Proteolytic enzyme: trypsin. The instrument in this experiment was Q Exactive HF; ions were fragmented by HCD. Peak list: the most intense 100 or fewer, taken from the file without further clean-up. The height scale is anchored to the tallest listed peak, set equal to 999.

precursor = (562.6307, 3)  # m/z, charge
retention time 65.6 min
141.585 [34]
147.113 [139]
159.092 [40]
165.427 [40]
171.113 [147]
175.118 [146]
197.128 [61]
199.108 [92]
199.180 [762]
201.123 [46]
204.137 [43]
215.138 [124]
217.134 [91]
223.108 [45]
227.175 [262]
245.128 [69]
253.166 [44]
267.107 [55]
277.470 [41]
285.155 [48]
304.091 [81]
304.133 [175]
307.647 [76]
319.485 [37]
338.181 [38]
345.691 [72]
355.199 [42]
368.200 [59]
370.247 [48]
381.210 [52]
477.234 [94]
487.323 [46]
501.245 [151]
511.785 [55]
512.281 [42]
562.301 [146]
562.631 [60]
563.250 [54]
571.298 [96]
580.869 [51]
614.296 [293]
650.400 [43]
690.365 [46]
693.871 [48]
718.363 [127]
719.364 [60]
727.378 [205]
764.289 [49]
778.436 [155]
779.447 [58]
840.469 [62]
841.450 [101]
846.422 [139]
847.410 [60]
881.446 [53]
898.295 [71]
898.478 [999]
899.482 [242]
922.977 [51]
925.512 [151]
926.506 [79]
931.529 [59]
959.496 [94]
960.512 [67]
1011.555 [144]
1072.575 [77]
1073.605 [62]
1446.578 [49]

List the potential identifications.
LRDWFQLLHENSK
P(correct): 99%

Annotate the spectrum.
147.113 is y1, 159.092 is W immonium, 253.166 is b2-NH3, 307.647 is y5++, 368.200 is b3-NH3, 477.234 is y4, 562.631 is p+++, 571.298 is b4, 614.296 is y5, 718.363 is b5, 719.364 is b5 M+1, 727.378 is y6, 840.469 is y7, 846.422 is b6, 959.496 is b7, 1072.575 is b8

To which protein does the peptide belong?
Testican-2 (SPOCK2, A0AAA9TT86), residues 308 to 320.